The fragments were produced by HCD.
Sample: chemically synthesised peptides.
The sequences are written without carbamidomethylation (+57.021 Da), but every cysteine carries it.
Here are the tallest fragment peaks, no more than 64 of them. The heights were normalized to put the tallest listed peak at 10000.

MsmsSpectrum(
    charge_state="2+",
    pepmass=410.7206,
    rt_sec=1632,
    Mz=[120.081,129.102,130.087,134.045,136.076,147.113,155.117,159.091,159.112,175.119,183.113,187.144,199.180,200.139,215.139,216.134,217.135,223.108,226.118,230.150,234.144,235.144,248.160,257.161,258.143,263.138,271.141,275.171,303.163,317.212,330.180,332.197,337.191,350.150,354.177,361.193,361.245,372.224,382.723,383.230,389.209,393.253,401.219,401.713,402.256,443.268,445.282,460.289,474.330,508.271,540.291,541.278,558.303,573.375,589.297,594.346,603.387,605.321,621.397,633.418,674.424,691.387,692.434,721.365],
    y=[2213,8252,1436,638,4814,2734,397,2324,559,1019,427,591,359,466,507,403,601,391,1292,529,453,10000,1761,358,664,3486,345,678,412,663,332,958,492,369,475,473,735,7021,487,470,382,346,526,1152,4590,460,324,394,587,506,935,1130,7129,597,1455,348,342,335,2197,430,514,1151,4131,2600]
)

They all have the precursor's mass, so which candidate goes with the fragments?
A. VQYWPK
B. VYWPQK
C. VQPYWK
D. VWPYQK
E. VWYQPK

Answer: B
The b and y ions that match come to 3 for A, 6 for B, 3 for C, 4 for D and 4 for E.

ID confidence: 0.99
Interpreted peaks: 147.113 y1 +K, 275.171 y2 +Q, 372.224 y3 +P, 558.303 y4 +W, 721.365 y5 +Y, 263.138 b2 +VY, 129.102 y1-H2O, 130.087 y1-NH3, 257.161 y2-H2O, 258.143 y2-NH3, 540.291 y4-H2O, 541.278 y4-NH3, 271.141 y4-NH3 2+, 235.144 a2, 401.713 prec-H2O 2+, 226.118 PQ internal, 350.150 YW internal, 136.076 imm. Y, 159.091 imm. W